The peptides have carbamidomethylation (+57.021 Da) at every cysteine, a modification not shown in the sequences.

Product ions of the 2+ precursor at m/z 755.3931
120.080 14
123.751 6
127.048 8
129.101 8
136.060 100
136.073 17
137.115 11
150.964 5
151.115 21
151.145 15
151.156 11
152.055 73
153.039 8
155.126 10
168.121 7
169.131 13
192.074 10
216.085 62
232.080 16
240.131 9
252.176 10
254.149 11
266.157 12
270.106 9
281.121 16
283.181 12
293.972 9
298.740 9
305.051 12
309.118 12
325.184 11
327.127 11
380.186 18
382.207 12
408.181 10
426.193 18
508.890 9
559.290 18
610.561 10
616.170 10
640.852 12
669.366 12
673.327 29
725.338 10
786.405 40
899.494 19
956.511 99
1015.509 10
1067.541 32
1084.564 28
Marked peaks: 120.080 F immonium | 137.115 y_1-H2O | 155.126 y_1 | 254.149 internal GPV | 266.157 y_2-NH3 | 270.106 internal DGP | 283.181 y_2 | 309.118 b_4-H2O | 325.184 internal PVQ | 327.127 b_4 | 382.207 internal GPVQ | 408.181 b_5-H2O | 426.193 b_5 | 559.290 y_4 | 640.852 y_11++ | 669.366 y_12++ | 673.327 y_5 | 786.405 y_6 | 899.494 y_7 | 956.511 y_8 | 1067.541 y_9-NH3 | 1084.564 y_9
Top candidate: GDGPVQGIINFEQK[+8.0142] - 99%
Formula: C60[13C]6H104N16[15N]2O22 | Mass error: +0.1 ppm | Explained intensity: 46% | Protein: Superoxide dismutase [Cu-Zn] (SOD1, P00441) | Species: Homo sapiens | Observed mass: 1508.772 Da

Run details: The sample originates from Homo sapiens. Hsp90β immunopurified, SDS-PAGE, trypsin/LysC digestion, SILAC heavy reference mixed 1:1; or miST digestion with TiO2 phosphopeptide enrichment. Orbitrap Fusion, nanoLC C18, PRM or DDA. The peptides were measured on Orbitrap Fusion.